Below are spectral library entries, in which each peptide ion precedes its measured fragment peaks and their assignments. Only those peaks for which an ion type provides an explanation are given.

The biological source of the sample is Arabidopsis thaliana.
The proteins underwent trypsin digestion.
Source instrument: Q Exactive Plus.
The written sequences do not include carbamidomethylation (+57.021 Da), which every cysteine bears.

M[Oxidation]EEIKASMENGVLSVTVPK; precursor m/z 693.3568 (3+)
(1236.528, 56) (b11);
(1065.439, 44) (b9);
(936.410, 38) (b8);
(899.559, 94) (y9);
(842.538, 52) (y8);
(805.372, 44) (b7);
(743.473, 524) (y7);
(630.385, 342) (y6);
(618.763, 132) (b11^2);
(610.253, 48) (b11-17^2);
(609.748, 31) (b11-18^2);
(590.254, 47) (b10^2);
(543.352, 80) (y5);
(519.207, 119) (b4);
(491.213, 41) (a4);
(444.281, 102) (y4);
(406.128, 210) (b3);
(401.236, 53) (internal LSVT);
(387.222, 33) (internal SVTV);
(343.232, 83) (y3);
(342.130, 38) (b3-64);
(288.154, 52) (internal SVT);
(277.085, 190) (b2);
(271.139, 52) (internal NGV);
(270.143, 80) (internal SVT-18);
(261.090, 34) (internal ME);
(259.072, 71) (b2-18);
(249.091, 103) (a2);
(244.164, 999) (y2);
(226.154, 135) (y2-18);
(213.159, 39) (internal VL);
(201.122, 100) (internal LS);
(185.164, 60) (internal VL-28);
(183.112, 31) (internal LS-18);
(173.128, 76) (internal LS-28);
(172.071, 49) (internal NG);
(147.112, 142) (y1);
(130.086, 60) (y1-17);
(129.103, 326) (y1-18);
(104.053, 90) (imm M);
(102.055, 89) (imm E)
ID confidence: secure, 99%

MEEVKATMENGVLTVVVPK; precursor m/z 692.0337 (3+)
(1220.521, 95) (b11);
(1049.466, 53) (b9);
(1025.617, 45) (y10);
(920.408, 44) (b8);
(911.586, 54) (y9);
(789.377, 66) (b7);
(755.498, 458) (y7);
(642.414, 246) (y6);
(610.765, 92) (b11^2);
(541.363, 107) (y5);
(489.194, 53) (b4);
(442.297, 82) (y4);
(413.270, 177) (internal VLTV);
(399.258, 70) (internal TVVV);
(395.263, 45) (internal VVVP);
(390.133, 132) (b3);
(343.232, 186) (y3);
(314.206, 60) (internal VLT);
(300.188, 118) (internal TVV);
(296.197, 134) (internal VVP);
(271.139, 50) (internal NGV);
(261.089, 321) (b2);
(259.091, 42) (internal EE);
(244.163, 999) (y2);
(244.091, 57) (internal EN);
(233.093, 278) (a2);
(226.152, 119) (y2-18);
(215.139, 117) (internal LT);
(213.159, 85) (internal VL);
(201.121, 132) (internal TV);
(200.137, 60) (internal KA);
(197.126, 53) (internal VP);
(187.144, 45) (internal LT-28);
(185.163, 91) (internal VL-28);
(183.111, 51) (internal TV-18);
(173.126, 59) (internal TV-28);
(172.070, 42) (internal NG);
(147.111, 184) (y1);
(130.086, 71) (y1-17);
(129.102, 473) (y1-18);
(104.052, 265) (imm M);
(102.055, 94) (imm E)
ID confidence: secure, 99%

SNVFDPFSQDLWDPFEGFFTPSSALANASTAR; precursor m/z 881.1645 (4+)
(1551.661, 90) (b13);
(1393.698, 115) (y14);
(1250.583, 135) (b11);
(1246.651, 184) (y13);
(1145.601, 860) (y12);
(1137.478, 123) (b10);
(1128.555, 77) (y12-17);
(1048.521, 144) (y11);
(961.497, 166) (y10);
(894.409, 77) (b8);
(874.486, 168) (y9);
(807.365, 155) (b7);
(803.452, 358) (y8);
(725.330, 98) (internal PFEGFF);
(690.351, 899) (y7);
(688.340, 107) (y14-18^2);
(673.326, 81) (y7-17);
(619.316, 713) (y6);
(578.259, 104) (internal PFEGF);
(573.296, 308) (y12^2);
(563.246, 220) (b5);
(546.216, 148) (b5-17);
(505.276, 252) (y5);
(489.197, 89) (internal DPFE);
(453.214, 94) (internal GFFT);
(448.214, 130) (b4);
(444.207, 80) (internal SQDL);
(434.237, 393) (y4);
(431.189, 175) (b4-17);
(374.172, 345) (internal PFE);
(360.154, 124) (internal FDP);
(347.205, 133) (y3);
(343.159, 109) (internal PSSA);
(334.138, 85) (internal FEG);
(331.123, 108) (internal SQD);
(302.112, 97) (internal WD);
(301.152, 669) (b3);
(273.153, 84) (a3);
(249.124, 90) (internal FT);
(245.129, 272) (internal PF);
(217.132, 324) (internal PF-28);
(202.080, 999) (b2);
(185.092, 122) (internal PS);
(175.119, 131) (y1);
(159.092, 547) (imm W);
(157.097, 87) (internal PS-28);
(120.080, 730) (imm F)
ID confidence: secure, 99%

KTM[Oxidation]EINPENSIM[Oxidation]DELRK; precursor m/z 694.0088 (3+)
(1160.537, 72) (b10);
(1121.575, 177) (y9);
(1007.515, 82) (y8);
(959.440, 91) (b8);
(856.485, 58) (y7-64);
(807.397, 316) (y6);
(743.401, 187) (y6-64);
(733.351, 469) (b6);
(716.320, 159) (b6-17);
(688.325, 78) (p-17^3);
(674.324, 86) (y11^2);
(669.352, 79) (b6-64);
(665.818, 63) (y11-17^2);
(660.366, 145) (y5);
(643.328, 56) (y5-17);
(642.354, 62) (y5-18);
(619.311, 120) (b5);
(561.289, 68) (y9^2);
(545.339, 95) (y4);
(416.299, 84) (y3);
(341.143, 124) (internal NPE);
(313.187, 70) (b3-64);
(303.211, 78) (y2);
(230.148, 54) (b2);
(200.138, 53) (y3-17^2);
(147.113, 196) (y1);
(130.087, 119) (y1-17);
(129.102, 999) (y1-18);
(102.055, 79) (imm E)
ID confidence: secure, 99%